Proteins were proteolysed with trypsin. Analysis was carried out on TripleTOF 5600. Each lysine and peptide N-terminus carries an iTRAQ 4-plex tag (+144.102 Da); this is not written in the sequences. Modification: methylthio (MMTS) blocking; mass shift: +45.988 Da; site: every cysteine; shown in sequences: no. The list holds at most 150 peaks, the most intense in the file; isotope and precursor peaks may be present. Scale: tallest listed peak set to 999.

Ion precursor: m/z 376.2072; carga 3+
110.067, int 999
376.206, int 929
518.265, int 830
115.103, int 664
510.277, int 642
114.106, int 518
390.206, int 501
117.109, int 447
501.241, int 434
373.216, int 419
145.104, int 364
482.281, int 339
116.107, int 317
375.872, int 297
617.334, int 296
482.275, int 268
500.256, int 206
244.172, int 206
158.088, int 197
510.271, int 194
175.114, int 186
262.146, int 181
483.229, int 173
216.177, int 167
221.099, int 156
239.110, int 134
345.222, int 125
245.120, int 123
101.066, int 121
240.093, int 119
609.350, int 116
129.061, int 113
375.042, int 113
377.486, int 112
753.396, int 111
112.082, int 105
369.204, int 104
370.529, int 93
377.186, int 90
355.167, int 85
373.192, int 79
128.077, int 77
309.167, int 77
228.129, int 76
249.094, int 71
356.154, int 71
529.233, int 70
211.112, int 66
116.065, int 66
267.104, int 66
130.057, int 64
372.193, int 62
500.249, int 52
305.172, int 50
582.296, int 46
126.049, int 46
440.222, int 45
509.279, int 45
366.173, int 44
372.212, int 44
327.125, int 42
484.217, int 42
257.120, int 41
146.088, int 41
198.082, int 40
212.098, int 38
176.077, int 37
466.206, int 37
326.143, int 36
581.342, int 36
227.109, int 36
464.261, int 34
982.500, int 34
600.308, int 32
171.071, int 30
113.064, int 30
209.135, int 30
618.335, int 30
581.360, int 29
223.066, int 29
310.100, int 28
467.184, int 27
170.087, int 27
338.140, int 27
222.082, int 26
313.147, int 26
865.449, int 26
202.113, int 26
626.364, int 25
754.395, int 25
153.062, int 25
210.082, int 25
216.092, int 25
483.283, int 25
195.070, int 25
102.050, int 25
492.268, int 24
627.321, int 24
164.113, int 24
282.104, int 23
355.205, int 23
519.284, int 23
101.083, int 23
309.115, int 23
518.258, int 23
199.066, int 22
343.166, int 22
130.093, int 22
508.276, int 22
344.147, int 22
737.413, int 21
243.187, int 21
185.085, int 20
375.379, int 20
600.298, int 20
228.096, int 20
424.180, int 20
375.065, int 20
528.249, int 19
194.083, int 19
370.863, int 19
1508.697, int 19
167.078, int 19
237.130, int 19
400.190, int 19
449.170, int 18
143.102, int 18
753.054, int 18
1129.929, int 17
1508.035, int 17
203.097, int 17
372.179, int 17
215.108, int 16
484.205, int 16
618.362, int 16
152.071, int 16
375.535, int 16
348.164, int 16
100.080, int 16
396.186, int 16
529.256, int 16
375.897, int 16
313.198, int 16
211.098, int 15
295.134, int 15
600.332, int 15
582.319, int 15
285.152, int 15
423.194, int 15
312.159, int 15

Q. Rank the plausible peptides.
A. VEHVQQSR
Conf.: high

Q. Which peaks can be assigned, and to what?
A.
m/z 376.206: precursor 3+
m/z 518.265: y4
m/z 115.103: reporter
m/z 510.277: b3
m/z 114.106: reporter
m/z 390.206: y3
m/z 117.109: reporter
m/z 501.241: y4-NH3
m/z 373.216: b2
m/z 482.281: a3
m/z 116.107: reporter
m/z 617.334: y5
m/z 500.256: y4-H2O
m/z 244.172: b1
m/z 158.088: y1-NH3
m/z 262.146: y2
m/z 216.177: a1
m/z 239.110: int. EH-CO
m/z 345.222: a2
m/z 245.120: y2-NH3
m/z 609.350: b4
m/z 369.204: b5 2+
m/z 370.529: precursor-NH3 3+
m/z 309.167: y5 2+
m/z 267.104: int. EH
m/z 372.193: y3-H2O
m/z 305.172: b4 2+
m/z 366.173: int. EHV
m/z 257.120: int. QQ
m/z 600.308: y5-NH3
m/z 618.335: y5 iso1
m/z 865.449: b6
m/z 483.283: a3 iso1
m/z 492.268: b3-H2O
m/z 355.205: b2-H2O
m/z 737.413: b5
m/z 370.863: precursor-NH3 3+ iso1
m/z 348.164: int. EHV-H2O

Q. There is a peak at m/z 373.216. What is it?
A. m/z 373.216, ion b2, the first 2 residues (VE), charge 1+.